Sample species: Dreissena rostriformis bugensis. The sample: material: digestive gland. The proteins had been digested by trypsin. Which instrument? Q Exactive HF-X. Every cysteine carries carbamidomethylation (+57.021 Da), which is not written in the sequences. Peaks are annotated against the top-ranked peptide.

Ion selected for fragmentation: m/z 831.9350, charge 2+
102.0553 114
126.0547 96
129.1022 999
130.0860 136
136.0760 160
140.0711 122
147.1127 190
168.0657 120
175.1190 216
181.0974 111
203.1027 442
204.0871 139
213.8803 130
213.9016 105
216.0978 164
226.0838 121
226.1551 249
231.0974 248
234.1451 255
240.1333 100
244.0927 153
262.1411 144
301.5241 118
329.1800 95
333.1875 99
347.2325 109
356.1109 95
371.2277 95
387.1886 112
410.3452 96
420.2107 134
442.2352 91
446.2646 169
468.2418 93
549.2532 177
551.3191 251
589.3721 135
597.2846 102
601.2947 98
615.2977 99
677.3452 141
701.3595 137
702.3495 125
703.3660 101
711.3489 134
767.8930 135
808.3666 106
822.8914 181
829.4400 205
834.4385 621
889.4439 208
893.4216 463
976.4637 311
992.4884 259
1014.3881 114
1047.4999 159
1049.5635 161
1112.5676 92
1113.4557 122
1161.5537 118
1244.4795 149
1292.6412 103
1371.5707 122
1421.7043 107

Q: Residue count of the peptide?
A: The peptide is 15 residues long.

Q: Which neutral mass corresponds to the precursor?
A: The m/z less the proton mass (1.00728), all multiplied by 2, is 1661.855 Da.

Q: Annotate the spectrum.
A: 147.1127: y1+ +K | 234.1451: y2+ +S | 347.2325: y3+ +L | 551.3191: y5+ +GF | 834.4385: y8+ +PAD | 1049.5635: y10+ +SK | 1292.6412: y12+ +NE | 1421.7043: y13+ +E | 711.3489: y13++ | 767.8930: y14++ +I | 371.2277: b3+ +KIE | 829.4400: b7+ | 1112.5676: b10+ +PAD | 129.1022: y1-H2O+ | 130.0860: y1-NH3+ | 702.3495: y13-H2O++ | 468.2418: b4-NH3+ | 597.2846: b5-NH3+ | 244.0927: int ADG | 601.2947: int PADGFL | 102.0553: E immonium

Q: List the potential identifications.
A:
* KIENESKPADGFLSK | 0.99

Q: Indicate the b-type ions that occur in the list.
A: b3, b7 and b10.

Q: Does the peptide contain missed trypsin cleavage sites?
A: 1 in total, after K1.

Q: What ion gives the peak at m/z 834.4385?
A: Assignment for m/z 834.4385: y8+, i.e. the last 8 residues (PADGFLSK), charge 1+.